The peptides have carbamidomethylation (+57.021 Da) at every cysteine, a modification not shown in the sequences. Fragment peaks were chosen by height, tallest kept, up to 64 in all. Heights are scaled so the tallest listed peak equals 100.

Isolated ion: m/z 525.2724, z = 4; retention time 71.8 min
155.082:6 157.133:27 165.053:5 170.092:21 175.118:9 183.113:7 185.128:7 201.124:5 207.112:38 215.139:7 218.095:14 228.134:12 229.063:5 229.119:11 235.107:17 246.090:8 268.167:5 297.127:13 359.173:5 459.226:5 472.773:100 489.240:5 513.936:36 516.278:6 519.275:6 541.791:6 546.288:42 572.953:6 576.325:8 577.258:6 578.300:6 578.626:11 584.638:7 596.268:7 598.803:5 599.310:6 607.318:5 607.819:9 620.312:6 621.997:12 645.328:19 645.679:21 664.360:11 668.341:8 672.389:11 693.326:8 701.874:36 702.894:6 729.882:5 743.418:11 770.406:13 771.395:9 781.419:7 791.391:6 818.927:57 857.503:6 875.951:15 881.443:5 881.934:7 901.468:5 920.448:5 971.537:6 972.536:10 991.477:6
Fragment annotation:
  175.118 y1
  472.773 y7^2+
  645.328 y10^2+
  701.874 y11^2+
  770.406 y12^2+
  513.936 y12^3+
  818.927 y13^2+
  546.288 y13^3+
  875.951 y14^2+
  621.997 y15^3+
  645.679 y16^3+
  235.107 b2
  207.112 a2
  157.133 AI-CO internal
  185.128 AI internal
  215.139 LT internal
  228.134 IN internal
Top hit: YAINPHLTEDQRFPQLR
Conf.: 99%
Modifications: none; Elemental formula: C94H144N28O27; Calculated monoisotopic mass: 2097.0756 Da; Explained intensity: 58%

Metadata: The sample is from Cricetulus griseus. Conditions of this sample: strain: CHO-K1 (monoclonal antibody producing); material: cells; medium: SFM-II; treatment: 37 °C (no shift). The digestion used trypsin. Mass spectrometer Orbitrap Eclipse, fragmentation HCD.